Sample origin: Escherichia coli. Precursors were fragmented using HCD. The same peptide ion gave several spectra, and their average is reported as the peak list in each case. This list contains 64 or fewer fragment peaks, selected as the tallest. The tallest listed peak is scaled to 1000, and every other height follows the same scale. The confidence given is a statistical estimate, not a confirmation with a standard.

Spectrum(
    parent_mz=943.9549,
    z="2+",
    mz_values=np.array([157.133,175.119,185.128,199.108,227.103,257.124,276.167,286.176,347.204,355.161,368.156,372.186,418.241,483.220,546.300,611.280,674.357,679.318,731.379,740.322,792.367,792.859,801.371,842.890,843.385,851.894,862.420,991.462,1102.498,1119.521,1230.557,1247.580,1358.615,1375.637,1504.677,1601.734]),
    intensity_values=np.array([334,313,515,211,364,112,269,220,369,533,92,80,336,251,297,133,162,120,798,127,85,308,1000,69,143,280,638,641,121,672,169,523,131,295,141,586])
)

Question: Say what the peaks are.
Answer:
| m/z | ion |
|---|---|
| 157.133 | a2 |
| 175.119 | y1 |
| 185.128 | b2 |
| 199.108 | int. TP |
| 227.103 | int. PE |
| 257.124 | int. QQ |
| 276.167 | y2 |
| 286.176 | b3 |
| 347.204 | y3 |
| 355.161 | int. PEQ |
| 372.186 | int. QAAT |
| 418.241 | y4 |
| 483.220 | int. PEQQ |
| 546.300 | y5 |
| 611.280 | int. PEQQQ |
| 674.357 | y6 |
| 679.318 | y12-H2O^2 |
| 731.379 | y7 |
| 740.322 | int. PEQQQE |
| 792.367 | y14-H2O^2 |
| 792.859 | y14-NH3^2 |
| 801.371 | y14^2 |
| 842.890 | y15-H2O^2 |
| 843.385 | y15-NH3^2 |
| 851.894 | y15^2 |
| 862.420 | y8 |
| 991.462 | y9 |
| 1102.498 | y10-NH3 |
| 1119.521 | y10 |
| 1230.557 | y11-NH3 |
| 1247.580 | y11 |
| 1358.615 | y12-NH3 |
| 1375.637 | y12 |
| 1504.677 | y13 |
| 1601.734 | y14 |

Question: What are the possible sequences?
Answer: ALTPEQQQEMGQQAATR (prob. 99%)

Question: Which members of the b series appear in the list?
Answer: b2 and b3.

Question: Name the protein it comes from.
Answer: 5-formyltetrahydrofolate cyclo-ligase (ygfA, P0AC28), residues 8 to 24.

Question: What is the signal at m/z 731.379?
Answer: Peak at m/z 731.379, assigned y7: the last 7 residues (GQQAATR), charge 1+.